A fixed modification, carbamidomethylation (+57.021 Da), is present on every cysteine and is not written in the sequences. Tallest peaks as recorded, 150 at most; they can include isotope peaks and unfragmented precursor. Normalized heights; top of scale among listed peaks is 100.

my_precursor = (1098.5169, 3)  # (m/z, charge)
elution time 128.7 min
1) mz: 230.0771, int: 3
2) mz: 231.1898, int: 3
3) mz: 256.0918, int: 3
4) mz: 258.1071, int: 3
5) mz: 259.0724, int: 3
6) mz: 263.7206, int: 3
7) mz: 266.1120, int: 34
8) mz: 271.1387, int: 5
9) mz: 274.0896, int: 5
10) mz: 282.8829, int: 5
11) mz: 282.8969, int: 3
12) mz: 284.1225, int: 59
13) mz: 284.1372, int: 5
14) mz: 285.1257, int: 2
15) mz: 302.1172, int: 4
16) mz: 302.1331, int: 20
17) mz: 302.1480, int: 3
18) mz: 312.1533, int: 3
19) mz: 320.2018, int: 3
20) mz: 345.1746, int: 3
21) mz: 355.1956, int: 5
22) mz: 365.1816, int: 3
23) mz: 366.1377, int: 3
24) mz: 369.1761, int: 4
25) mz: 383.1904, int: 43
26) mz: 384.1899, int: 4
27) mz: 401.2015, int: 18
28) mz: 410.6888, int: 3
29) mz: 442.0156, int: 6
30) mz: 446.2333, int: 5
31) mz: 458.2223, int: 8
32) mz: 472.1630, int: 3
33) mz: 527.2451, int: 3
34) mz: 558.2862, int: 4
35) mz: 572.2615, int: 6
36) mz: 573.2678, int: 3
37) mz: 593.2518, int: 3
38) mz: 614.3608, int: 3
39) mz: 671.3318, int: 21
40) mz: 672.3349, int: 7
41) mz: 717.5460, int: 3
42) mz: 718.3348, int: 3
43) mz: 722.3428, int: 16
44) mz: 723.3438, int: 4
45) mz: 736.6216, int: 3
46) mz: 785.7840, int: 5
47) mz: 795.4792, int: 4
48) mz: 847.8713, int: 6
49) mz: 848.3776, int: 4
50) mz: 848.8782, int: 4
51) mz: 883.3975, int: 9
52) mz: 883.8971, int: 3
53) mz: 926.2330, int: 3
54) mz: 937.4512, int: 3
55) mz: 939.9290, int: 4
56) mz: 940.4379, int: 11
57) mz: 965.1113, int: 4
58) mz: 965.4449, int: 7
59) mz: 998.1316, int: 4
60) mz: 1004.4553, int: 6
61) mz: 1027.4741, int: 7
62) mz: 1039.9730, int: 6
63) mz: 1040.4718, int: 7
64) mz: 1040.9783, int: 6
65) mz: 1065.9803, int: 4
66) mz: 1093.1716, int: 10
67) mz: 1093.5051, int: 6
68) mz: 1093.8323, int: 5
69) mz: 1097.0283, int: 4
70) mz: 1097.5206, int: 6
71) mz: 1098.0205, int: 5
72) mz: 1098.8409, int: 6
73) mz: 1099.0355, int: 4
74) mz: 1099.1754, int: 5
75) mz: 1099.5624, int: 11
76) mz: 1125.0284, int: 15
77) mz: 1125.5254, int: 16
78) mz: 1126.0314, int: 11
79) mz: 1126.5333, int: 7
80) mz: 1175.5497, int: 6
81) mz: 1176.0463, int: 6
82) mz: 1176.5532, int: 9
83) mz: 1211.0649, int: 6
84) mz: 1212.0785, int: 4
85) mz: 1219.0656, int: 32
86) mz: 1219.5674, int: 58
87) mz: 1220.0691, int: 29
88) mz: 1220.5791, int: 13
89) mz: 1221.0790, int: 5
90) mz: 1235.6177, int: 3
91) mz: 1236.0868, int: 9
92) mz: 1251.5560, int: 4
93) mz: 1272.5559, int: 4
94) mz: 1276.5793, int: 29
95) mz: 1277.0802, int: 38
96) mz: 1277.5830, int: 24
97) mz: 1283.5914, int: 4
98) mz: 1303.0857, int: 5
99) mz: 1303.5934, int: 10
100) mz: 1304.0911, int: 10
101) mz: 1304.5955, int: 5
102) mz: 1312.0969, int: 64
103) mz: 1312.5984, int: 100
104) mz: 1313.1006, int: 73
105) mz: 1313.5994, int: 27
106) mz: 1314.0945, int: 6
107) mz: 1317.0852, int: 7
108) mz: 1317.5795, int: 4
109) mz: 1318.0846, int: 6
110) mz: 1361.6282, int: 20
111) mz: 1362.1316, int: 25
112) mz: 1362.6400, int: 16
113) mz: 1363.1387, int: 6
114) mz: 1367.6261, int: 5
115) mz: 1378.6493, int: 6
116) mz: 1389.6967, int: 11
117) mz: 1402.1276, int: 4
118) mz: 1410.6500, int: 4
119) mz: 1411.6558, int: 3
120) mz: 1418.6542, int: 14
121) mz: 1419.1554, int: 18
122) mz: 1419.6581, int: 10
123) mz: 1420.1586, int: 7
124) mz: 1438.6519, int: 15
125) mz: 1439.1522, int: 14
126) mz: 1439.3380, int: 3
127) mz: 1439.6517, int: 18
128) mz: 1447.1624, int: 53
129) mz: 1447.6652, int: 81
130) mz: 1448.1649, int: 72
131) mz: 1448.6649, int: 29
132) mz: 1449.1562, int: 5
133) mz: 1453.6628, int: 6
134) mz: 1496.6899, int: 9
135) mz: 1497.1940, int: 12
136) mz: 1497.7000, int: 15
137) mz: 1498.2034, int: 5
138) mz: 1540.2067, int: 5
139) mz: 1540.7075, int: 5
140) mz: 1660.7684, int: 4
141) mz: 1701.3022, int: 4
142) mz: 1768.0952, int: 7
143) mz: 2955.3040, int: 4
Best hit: (ac)-ATSVGNVADSTGLAELAHREYQSGDFEAAER - secure
Modifications: acetylation on the N-terminus
Calculated mass: 3292.5232 Da
Mass error: +1.7 ppm
Bonds covered: 17 of 30
Observed mass: 3292.529 Da
Fragment annotation:
internal VGN: 271.1387
b3-H2O: 284.1225
b3-H2O iso1: 285.1257
b3: 302.1331
internal TSVG: 345.1746
b4-H2O: 383.1904
b4-H2O iso1: 384.1899
b4: 401.2015
y4: 446.2333
b5: 458.2223
b6: 572.2615
b6 iso1: 573.2678
b7: 671.3318
b7 iso1: 672.3349
y6: 722.3428
y6 iso1: 723.3438
y14^2: 847.8713
y14^2 iso1: 848.3776
y14^2 iso2: 848.8782
y15^2: 883.3975
y15^2 iso1: 883.8971
y16^2: 939.9290
y28^3: 998.1316
y17^2: 1004.4553
y18^2: 1039.9730
y18^2 iso1: 1040.4718
y18^2 iso2: 1040.9783
y20^2: 1125.0284
y20^2 iso1: 1125.5254
y20^2 iso2: 1126.0314
y20^2 iso3: 1126.5333
y21^2: 1175.5497
y21^2 iso1: 1176.0463
y21^2 iso2: 1176.5532
y22^2: 1219.0656
y22^2 iso1: 1219.5674
y22^2 iso2: 1220.0691
y22^2 iso3: 1220.5791
y23^2: 1276.5793
y23^2 iso1: 1277.0802
y23^2 iso2: 1277.5830
y24-H2O^2: 1303.0857
y24-NH3^2: 1303.5934
y24-NH3^2 iso1: 1304.0911
y24-NH3^2 iso2: 1304.5955
y24^2: 1312.0969
y24^2 iso1: 1312.5984
y24^2 iso2: 1313.1006
y24^2 iso3: 1313.5994
y25^2: 1361.6282
y25^2 iso1: 1362.1316
y25^2 iso2: 1362.6400
y25^2 iso3: 1363.1387
y26^2: 1418.6542
y26^2 iso1: 1419.1554
y26^2 iso2: 1419.6581
y26^2 iso3: 1420.1586
y27-NH3^2: 1438.6519
y27-NH3^2 iso1: 1439.1522
y27-NH3^2 iso2: 1439.6517
y27^2: 1447.1624
y27^2 iso1: 1447.6652
y27^2 iso2: 1448.1649
y27^2 iso3: 1448.6649
y28^2: 1496.6899
y28^2 iso1: 1497.1940
y28^2 iso2: 1497.7000
y28^2 iso3: 1498.2034
y29^2: 1540.2067
y29^2 iso1: 1540.7075

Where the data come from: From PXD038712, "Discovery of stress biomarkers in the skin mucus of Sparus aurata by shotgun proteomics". Sample source (organism): Sparus aurata. The sample: material: skin mucus; treatment: hypoxia. Proteins were subjected to digestion with trypsin. The experiment used Q Exactive as its mass spectrometer.